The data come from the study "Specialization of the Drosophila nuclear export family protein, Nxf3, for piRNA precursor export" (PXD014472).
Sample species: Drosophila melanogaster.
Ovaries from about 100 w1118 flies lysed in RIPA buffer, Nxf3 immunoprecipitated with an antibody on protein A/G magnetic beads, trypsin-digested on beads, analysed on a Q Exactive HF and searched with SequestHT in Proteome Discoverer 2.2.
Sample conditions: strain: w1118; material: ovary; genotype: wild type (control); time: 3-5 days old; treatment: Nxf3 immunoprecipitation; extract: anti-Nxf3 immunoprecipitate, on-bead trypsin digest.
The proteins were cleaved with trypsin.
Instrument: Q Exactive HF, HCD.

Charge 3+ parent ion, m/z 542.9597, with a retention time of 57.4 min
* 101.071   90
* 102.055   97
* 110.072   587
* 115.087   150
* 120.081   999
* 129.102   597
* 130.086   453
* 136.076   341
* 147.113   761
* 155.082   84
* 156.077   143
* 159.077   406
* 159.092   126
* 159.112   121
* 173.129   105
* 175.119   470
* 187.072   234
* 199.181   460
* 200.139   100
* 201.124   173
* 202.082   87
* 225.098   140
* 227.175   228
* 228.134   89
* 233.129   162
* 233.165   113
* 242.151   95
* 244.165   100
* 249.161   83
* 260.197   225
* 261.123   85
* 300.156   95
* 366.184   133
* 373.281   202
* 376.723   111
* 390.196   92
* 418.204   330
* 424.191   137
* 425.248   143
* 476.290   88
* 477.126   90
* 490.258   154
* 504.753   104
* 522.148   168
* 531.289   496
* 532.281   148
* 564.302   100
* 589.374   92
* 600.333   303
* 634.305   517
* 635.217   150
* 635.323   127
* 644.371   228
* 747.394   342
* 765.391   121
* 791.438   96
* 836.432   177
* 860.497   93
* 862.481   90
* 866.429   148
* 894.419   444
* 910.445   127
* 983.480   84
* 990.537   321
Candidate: DALISHGAAFLLQDR
Conf.: confident, 99%
Alternatives: -
PTMs: none
Elemental formula: C72H115N21O22
Mass error: +2.9 ppm
Matched intensity: 35%
Bonds covered: 10 of 14
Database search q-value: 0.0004
Organism: Drosophila melanogaster
Marked peaks: 175.119: y1+ | 418.204: y3+ | 531.289: y4+ | 644.371: y5+ | 791.438: y6+ | 862.481: y7+ | 990.537: y9+ | 564.302: y10++ | 187.072: b2+ | 300.156: b3+ | 765.391: b8+ | 836.432: b9+ | 159.077: a2+ | 101.071: imm(Q) | 110.072: imm(H) | 120.081: imm(F)